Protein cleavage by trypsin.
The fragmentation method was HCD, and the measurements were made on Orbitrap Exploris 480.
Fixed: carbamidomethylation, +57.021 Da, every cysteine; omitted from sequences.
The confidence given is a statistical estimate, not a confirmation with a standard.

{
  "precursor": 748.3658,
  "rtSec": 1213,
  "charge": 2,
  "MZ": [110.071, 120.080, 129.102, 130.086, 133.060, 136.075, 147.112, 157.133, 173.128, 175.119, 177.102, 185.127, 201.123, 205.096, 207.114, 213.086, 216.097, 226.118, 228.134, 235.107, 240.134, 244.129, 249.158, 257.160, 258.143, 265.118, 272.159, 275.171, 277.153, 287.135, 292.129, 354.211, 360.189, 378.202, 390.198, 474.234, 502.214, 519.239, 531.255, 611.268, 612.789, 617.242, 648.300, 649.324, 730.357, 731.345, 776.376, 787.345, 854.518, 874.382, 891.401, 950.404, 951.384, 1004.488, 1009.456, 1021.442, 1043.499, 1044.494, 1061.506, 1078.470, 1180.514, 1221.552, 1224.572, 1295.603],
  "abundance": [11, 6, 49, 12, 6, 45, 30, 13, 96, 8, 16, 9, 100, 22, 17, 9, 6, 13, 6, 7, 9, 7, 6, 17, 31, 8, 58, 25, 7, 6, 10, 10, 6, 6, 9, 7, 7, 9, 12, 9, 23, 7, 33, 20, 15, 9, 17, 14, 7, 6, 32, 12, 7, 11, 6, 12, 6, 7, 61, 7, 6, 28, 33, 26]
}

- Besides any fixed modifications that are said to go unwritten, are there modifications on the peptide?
  No modification to report.

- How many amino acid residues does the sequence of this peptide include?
  Peptide length = 13 residues.

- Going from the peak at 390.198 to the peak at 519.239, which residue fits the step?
  They sit 129.041 apart, and that matches glutamate (E) (residue mass 129.043).

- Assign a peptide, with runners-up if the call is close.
  SLAYGIDKEEDQK
Confidence: 99%

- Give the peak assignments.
  y1-H2O = 129.102, y1-NH3 = 130.086, immonium Y = 136.075, y1 = 147.112, internal-LA-CO = 157.133, a2 = 173.128, internal-LA = 185.127, b2 = 201.123, internal-AY-CO = 207.114, internal-AY = 235.107, internal-DK = 244.129, y2-H2O = 257.160, y2-NH3 = 258.143, b3 = 272.159, y2 = 275.171, internal-AYG = 292.129, y3 = 390.198, b5-H2O = 474.234, y4-NH3 = 502.214, y4 = 519.239, y9(2+) = 531.255, y10(2+) = 612.789, y11(2+) = 648.300, y6 = 776.376, y7-NH3 = 874.382, y7 = 891.401, y8 = 1004.488, y9-H2O = 1043.499, y9-H2O iso1 = 1044.494, y9 = 1061.506, b11 = 1221.552, y10 = 1224.572, y11 = 1295.603

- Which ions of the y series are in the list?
  y1, y2, y3, y4, y6, y7, y8, y9, y10 and y11.

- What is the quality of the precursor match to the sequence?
  A theoretical m/z of 748.3674 puts the error at -2.1 ppm.